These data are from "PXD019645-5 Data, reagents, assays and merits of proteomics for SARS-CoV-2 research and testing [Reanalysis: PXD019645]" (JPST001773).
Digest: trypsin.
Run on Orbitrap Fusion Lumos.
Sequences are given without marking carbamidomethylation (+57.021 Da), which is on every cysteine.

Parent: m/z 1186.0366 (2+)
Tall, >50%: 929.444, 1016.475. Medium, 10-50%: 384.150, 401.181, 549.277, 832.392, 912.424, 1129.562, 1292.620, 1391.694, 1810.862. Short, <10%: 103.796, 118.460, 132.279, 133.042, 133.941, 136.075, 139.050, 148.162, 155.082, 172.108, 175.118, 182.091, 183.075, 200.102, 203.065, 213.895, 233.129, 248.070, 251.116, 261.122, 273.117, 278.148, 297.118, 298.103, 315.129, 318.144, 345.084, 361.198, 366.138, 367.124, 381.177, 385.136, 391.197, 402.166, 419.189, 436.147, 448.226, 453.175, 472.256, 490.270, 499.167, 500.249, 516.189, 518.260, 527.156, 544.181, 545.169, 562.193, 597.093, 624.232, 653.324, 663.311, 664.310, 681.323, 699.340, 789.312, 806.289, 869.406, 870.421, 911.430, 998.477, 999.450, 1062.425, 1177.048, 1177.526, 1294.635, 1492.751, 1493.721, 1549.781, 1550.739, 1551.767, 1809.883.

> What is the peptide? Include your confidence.
  QADSCPYGTVYLSPPADTSWR: near certain

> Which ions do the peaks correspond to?
C(cam) immonium 133.042
Y immonium 136.075
a2 172.108
y1 175.118
b2-H2O 182.091
b2-NH3 183.075
b2 200.102
internal DS 203.065
internal PY-CO 233.129
internal SC 248.070
internal PY 261.122
b3-H2O 297.118
b3-NH3 298.103
b3 315.129
internal PYG 318.144
y2 361.198
internal PPAD 381.177
b4-H2O 384.150
b4-NH3 385.136
b4 402.166
internal PYGT 419.189
y3 448.226
internal PYGTV 518.260
b5-H2O 544.181
b5-NH3 545.169
y4 549.277
b5 562.193
y5 664.310
internal PYGTVY 681.323
y7 832.392
y8-H2O 911.430
y8-NH3 912.424
y8 929.444
y9-H2O 998.477
y9-NH3 999.450
y9 1016.475
b10-NH3 1062.425
y10 1129.562
parent-H2O^2 1177.048
parent-NH3^2 1177.526
y11 1292.620
y12 1391.694
y13 1492.751
y14 1549.781
y16 1809.883

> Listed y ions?
y1, y2, y3, y4, y5, y7, y8, y9, y10, y11, y12, y13, y14 and y16.

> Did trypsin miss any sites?
Zero missed sites.

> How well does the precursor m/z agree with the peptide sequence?
By calculation the m/z is 1186.0366, which means an error of 0.0 ppm.

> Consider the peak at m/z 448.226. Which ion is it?
m/z 448.226 is assigned as y3, that is, the last 3 residues (SWR), charge 1+.